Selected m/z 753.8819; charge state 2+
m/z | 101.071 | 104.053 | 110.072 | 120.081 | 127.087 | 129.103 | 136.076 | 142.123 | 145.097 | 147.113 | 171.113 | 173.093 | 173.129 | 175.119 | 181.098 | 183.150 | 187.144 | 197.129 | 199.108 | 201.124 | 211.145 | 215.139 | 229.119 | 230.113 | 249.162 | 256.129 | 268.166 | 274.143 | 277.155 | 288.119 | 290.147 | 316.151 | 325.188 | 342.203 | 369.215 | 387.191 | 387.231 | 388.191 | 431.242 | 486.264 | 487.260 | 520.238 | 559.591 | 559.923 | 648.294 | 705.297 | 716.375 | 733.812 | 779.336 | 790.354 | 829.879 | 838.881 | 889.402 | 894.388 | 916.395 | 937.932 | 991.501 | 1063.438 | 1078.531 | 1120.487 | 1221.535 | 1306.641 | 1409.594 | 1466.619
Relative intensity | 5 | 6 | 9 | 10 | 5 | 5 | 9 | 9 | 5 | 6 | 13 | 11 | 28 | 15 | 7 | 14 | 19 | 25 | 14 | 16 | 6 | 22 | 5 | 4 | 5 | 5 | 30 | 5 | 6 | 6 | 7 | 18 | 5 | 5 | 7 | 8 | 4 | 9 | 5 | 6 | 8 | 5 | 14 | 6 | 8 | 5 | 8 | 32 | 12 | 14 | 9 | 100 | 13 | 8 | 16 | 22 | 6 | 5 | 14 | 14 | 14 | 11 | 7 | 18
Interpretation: TVDLSFQGIDHFK
Confidence in the match: 0.99
Mods: none
Monoisotopic mass: 1505.7514 Da
Precursor error: -1.5 ppm
Intensity explained: 19%
Backbone bonds with an ion: 7 of 12
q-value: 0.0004
Source protein: A-kinase anchoring protein 7 (AKAP7, A0A8V0XRP1)
Organism: Gallus gallus
Measured neutral mass: 1505.749 Da
Order taken from the database: T1-V2, F6-Q7, G8-D10, H11-F12
Ions assigned: [(147.113, "y1"), (431.242, "y3"), (716.375, "y6"), (991.501, "y8"), (1078.531, "y9"), (1306.641, "y11"), (201.124, "b2"), (316.151, "b3"), (129.103, "y1-H2O"), (277.155, "y2-NH3"), (173.129, "a2"), (101.071, "imm. Q"), (110.072, "imm. H"), (120.081, "imm. F")]

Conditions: Sample details: organism: Gallus gallus; fraction: high-pH fraction 7. Protease used: trypsin. Spectra were recorded on Q Exactive using HCD fragmentation.